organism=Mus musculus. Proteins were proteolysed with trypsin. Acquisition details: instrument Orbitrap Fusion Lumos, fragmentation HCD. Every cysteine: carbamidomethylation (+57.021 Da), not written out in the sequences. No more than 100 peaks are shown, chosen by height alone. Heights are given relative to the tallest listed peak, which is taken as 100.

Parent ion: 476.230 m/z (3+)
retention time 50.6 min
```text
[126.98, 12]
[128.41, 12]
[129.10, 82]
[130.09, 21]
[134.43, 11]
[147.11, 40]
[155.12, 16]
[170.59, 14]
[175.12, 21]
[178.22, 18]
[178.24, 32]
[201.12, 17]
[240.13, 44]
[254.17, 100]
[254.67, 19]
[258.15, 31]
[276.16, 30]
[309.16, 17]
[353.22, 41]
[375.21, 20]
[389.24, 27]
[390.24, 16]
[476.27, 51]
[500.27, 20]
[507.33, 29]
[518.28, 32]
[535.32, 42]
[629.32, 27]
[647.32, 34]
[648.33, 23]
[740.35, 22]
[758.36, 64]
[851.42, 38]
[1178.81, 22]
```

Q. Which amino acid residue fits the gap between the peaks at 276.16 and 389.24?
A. The spacing comes out at 113.08. That corresponds to leucine or isoleucine (L/I), residue mass 113.08.

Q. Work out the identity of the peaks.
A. 147.11: y1; 276.16: y2; 389.24: y3; 518.28: y4; 647.32: y5; 258.15: b2; 129.10: y1-H2O; 130.09: y1-NH3; 500.27: y4-H2O; 629.32: y5-H2O; 758.36: y6-H2O; 240.13: b2-H2O; 353.22: b3-H2O; 648.33: y5 isotope

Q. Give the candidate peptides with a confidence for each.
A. EKLS[Phospho]IEEELEK
P(correct): 0.99

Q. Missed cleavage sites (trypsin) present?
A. missed=1; after K2.